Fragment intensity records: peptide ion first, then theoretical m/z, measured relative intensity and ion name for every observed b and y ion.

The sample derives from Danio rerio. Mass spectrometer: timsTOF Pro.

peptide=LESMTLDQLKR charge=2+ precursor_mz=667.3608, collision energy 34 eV
<pre>
243.134|100% b2+;
303.214|28% y2+;
330.166|78% b3+;
416.298|66% y3+;
544.357|37% y4+;
562.254|22% b5+;
659.383|37% y5+;
772.468|57% y6+;
790.365|19% b7+;
873.515|44% y7+;
1004.556|8% y8+;
1091.588|40% y9+;
1220.630|8% y10+
</pre>

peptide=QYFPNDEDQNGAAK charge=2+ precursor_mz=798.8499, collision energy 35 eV
<pre>
292.129|78% b2+;
439.198|65% b3+;
588.310|60% y6+;
703.337|51% y7+;
765.320|16% b6+;
832.380|100% y8+;
947.406|16% y9+;
1158.502|42% y11+
</pre>

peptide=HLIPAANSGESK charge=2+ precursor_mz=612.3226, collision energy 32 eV
<pre>
234.145|55% y2+;
251.150|76% b2+;
363.187|29% y3+;
364.234|48% b3+;
420.209|81% y4+;
461.287|12% b4+;
507.241|12% y5+;
532.324|60% b5+;
603.361|11% b6+;
621.284|54% y6+;
692.321|52% y7+;
717.404|43% b7+;
763.358|45% y8+;
804.436|35% b8+;
860.411|100% y9+;
861.458|27% b9+;
973.495|32% y10+;
990.500|11% b10+;
1086.579|71% y11+
</pre>

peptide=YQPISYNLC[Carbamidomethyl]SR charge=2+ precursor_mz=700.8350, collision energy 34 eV
<pre>
292.129|34% b2+;
389.182|12% b3+;
422.182|10% y3+;
502.266|9% b4+;
535.266|29% y4+;
589.298|32% b5+;
649.309|25% y5+;
812.372|50% y6+;
866.404|16% b7+;
899.404|54% y7+;
1012.488|19% y8+;
1109.541|100% y9+
</pre>

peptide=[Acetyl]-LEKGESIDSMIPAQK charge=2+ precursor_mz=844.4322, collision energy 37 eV
<pre>
275.171|20% y2+;
346.208|55% y3+;
443.261|100% y4+;
556.345|23% y5+;
599.304|15% b5+;
686.336|26% b6+;
687.386|16% y6+;
774.418|7% y7+;
799.420|7% b7+;
889.445|18% y8+;
1002.529|29% y9+;
1089.561|16% y10+;
1218.604|16% y11+
</pre>

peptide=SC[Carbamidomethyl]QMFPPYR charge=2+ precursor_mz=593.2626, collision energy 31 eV
<pre>
248.070|11% b2+;
338.182|18% y2+;
376.129|22% b3+;
435.235|26% y3+;
507.169|20% b4+;
532.288|100% y4+;
654.237|13% b5+;
679.356|60% y5+;
751.290|18% b6+;
810.397|26% y6+;
938.455|14% y7+
</pre>

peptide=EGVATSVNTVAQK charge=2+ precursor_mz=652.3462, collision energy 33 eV
<pre>
187.071|11% b2+;
275.171|10% y2+;
286.140|40% b3+;
346.208|100% y3+;
357.177|15% b4+;
445.277|39% y4+;
458.225|13% b5+;
545.257|29% b6+;
546.325|27% y5+;
644.325|5% b7+;
660.367|60% y6+;
759.436|45% y7+;
846.468|26% y8+;
859.416|13% b9+;
947.516|65% y9+;
958.484|4% b10+;
1018.553|23% y10+;
1029.521|5% b11+;
1117.621|11% y11+;
1157.580|12% b12+
</pre>

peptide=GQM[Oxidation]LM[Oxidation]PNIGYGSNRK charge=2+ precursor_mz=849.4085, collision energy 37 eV
<pre>
417.257|73% y3+;
446.207|63% b4+;
504.289|93% y4+;
561.310|100% y5+;
593.242|88% b5+;
724.374|54% y6+;
781.395|22% y7+;
804.338|37% b7+;
894.479|22% y8+;
917.422|93% b8+;
1008.522|66% y9+;
1105.575|22% y10+;
1252.610|22% y11+
</pre>

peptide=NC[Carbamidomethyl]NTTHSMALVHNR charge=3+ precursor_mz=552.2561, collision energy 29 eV
<pre>
213.614|18% y3++;
275.081|12% b2+;
289.162|20% y2+;
319.690|48% y5++;
355.209|22% y6++;
389.124|20% b3+;
408.159|18% b7++;
426.221|100% y3+;
464.245|25% y8++;
509.197|29% b9++;
525.289|55% y4+;
532.775|44% y9++;
583.298|17% y10++;
591.219|12% b5+;
633.822|19% y11++;
638.373|21% y5+;
690.844|36% y12++;
709.410|24% y6+;
770.859|50% y13++;
815.310|11% b7+;
840.451|14% y7+;
927.483|60% y8+;
946.351|3% b8+;
1017.388|23% b9+;
1064.542|9% y9+;
1165.589|3% y10+
</pre>

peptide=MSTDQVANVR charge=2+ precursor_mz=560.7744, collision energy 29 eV
<pre>
274.187|19% y2+;
320.127|24% b3+;
388.230|18% y3+;
435.154|32% b4+;
459.267|100% y4+;
558.336|47% y5+;
563.213|29% b5+;
662.281|13% b6+;
686.394|24% y6+;
733.319|10% b7+;
801.421|21% y7+;
902.469|35% y8+;
989.501|20% y9+
</pre>

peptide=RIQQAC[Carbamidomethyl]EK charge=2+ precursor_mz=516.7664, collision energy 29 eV
<pre>
270.192|12% b2+;
276.155|27% y2+;
398.251|34% b3+;
436.186|26% y3+;
507.223|32% y4+;
526.310|100% b4+;
597.347|44% b5+;
635.282|4% y5+;
757.377|26% b6+;
763.340|18% y6+;
876.424|4% y7+;
886.420|36% b7+
</pre>

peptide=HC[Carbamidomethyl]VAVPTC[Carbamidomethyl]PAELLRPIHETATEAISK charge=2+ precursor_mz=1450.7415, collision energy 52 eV
<pre>
397.165|67% b3+;
418.266|40% y4+;
468.202|41% b4+;
547.309|24% y5+;
567.271|20% b5+;
648.356|42% y6+;
664.324|10% b6+;
719.393|100% y7+;
765.371|20% b7+;
820.441|35% y8+;
949.484|10% y9+;
1086.543|11% y10+;
1222.534|52% b11+;
1296.679|39% y12+;
1335.618|40% b12+;
1452.781|48% y13+
</pre>

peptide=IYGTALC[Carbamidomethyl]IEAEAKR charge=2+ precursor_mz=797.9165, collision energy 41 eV
<pre>
303.214|71% y2+;
334.176|29% b3+;
435.224|54% b4+;
503.294|12% y4+;
506.261|51% b5+;
574.331|71% y5+;
619.345|29% b6+;
703.373|66% y6+;
779.376|29% b7+;
816.457|47% y7+;
892.460|13% b8+;
976.488|100% y8+;
1021.502|13% b9+;
1089.572|96% y9+;
1160.609|12% y10+;
1318.678|12% y12+;
1481.742|43% y13+
</pre>